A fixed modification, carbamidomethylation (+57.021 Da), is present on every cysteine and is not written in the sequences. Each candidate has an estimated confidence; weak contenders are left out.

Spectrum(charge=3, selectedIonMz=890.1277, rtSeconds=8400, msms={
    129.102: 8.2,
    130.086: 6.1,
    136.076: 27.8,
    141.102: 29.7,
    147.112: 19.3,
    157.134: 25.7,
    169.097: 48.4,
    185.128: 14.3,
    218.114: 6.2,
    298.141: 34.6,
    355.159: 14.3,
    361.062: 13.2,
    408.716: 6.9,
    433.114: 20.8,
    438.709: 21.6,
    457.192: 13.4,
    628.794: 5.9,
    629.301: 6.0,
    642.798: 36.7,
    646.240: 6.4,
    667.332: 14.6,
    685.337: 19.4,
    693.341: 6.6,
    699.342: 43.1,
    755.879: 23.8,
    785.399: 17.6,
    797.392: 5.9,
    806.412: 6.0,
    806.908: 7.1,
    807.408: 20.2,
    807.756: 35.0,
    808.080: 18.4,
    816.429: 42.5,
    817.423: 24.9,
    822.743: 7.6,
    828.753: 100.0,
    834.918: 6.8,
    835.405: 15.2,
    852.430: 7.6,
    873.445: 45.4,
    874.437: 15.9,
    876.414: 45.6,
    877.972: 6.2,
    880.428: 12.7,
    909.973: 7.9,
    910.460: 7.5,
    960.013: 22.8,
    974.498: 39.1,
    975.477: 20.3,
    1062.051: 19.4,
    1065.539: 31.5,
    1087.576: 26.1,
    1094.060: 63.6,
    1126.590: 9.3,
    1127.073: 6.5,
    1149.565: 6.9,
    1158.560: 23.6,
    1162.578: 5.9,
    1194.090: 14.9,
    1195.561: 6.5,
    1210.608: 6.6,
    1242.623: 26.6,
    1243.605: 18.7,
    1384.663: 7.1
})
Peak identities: {"y1-18": 129.10, "y1-17": 130.09, "y1": 147.11, "a2": 157.13, "b2": 185.13, "internal PAE": 298.14, "internal PAEG": 355.16, "y7(2+)": 408.72, "y7": 816.43, "y23(3+)": 828.75, "y24(3+)": 852.43, "y8": 873.45, "y16-64(2+)": 877.97, "y16(2+)": 909.97, "y9": 974.50, "y20-64(2+)": 1062.05, "y19(2+)": 1065.54, "y10": 1087.58, "y20(2+)": 1094.06, "y21-18(2+)": 1149.57, "y22(2+)": 1194.09, "y23(2+)": 1242.62}
Peptide call: IAPAEGPDVSERM(ox)VIITGPPEAQFK
Confidence in the match: 99%
Modifications: oxidation on M13
Formula: C118H190N30O38S
Theoretical neutral mass: 2667.3578 Da
Error: +1.3 ppm
Intensity explained: 44%
Backbone bonds with an ion: 11 of 24
Protein: Insulin-like growth factor 2 mRNA-binding protein 2 (IGF2BP2, Q9Y6M1)
Residues: 463-487
Protein's organism: Homo sapiens
Measured neutral mass: 2667.361 Da
Residues the ladder does not order: A4-E5, P7-V9, S10-I15, P19-F24

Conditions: Organism of origin: Homo sapiens. Recorded for this sample: material: colorectal tissue, microdissected cells (FFPE); clinical group: adenoma. Proteins were cut into peptides with trypsin. Fragment ions were generated by HCD.